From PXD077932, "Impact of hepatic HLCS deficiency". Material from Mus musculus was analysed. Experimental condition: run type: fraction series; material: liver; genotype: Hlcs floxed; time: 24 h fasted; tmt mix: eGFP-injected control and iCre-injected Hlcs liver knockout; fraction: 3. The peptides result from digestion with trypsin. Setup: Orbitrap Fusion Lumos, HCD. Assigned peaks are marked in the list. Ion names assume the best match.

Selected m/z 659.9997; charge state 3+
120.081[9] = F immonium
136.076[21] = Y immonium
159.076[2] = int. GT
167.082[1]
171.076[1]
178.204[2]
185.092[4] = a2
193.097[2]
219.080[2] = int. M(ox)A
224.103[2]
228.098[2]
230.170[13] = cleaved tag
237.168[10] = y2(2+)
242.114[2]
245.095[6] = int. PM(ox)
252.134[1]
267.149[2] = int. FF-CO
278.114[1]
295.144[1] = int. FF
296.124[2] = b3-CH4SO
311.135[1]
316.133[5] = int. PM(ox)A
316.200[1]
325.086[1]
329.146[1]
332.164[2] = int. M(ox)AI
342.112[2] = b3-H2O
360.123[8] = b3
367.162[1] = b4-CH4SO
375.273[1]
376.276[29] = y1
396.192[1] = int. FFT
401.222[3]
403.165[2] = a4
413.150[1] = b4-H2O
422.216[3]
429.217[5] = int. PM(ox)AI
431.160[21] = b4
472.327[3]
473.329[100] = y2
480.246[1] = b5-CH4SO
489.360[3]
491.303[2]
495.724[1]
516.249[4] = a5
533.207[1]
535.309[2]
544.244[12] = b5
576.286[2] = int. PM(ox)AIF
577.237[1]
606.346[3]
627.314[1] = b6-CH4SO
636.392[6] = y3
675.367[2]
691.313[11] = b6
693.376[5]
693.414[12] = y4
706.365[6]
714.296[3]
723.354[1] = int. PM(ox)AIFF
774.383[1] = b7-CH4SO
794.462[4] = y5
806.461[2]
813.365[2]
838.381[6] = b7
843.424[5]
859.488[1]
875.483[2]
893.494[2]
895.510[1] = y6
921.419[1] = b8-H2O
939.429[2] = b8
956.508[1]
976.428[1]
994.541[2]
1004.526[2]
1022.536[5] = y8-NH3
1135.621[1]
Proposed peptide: DPM(ox)AIFFTSGTTGYPK(tmt) [probable]
Precursor mass error: +0.8 ppm; Bond coverage: 12 of 15; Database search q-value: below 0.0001; From protein: Acyl-coenzyme A synthetase ACSM1, mitochondrial (Acsm1, Q91VA0); Residues: 215-230; Taxon: Mus musculus; Residues the ladder does not order: D1-M3, S9-G10